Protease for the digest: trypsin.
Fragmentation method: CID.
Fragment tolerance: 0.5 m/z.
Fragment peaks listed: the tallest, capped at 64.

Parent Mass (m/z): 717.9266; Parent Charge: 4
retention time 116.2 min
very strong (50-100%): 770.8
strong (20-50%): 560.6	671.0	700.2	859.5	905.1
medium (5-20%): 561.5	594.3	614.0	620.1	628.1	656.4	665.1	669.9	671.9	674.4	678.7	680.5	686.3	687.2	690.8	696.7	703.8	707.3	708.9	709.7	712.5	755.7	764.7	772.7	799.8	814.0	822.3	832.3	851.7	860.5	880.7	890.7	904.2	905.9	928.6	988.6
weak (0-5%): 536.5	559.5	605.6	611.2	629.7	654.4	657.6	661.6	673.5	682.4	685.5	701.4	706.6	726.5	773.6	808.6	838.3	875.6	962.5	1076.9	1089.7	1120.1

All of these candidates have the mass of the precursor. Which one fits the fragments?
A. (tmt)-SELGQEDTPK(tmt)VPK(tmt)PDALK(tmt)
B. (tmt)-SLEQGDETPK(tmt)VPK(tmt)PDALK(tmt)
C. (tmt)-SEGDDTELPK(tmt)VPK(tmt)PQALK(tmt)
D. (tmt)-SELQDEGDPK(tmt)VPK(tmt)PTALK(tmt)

B = (tmt)-SLEQGDETPK(tmt)VPK(tmt)PDALK(tmt).

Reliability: 99%
Explained peaks: 559.5: b3, 560.6: y3, 561.5: y3 isotope, 594.3: b9++ or y10+++, 614.0: y7++, 628.1: y11+++, 671.0: y12+++, 700.2: b13+++, 770.8: b15+++, 772.7: y5 or b10++, 859.5: b6, 860.5: b6 isotope, 988.6: b7, 1089.7: b8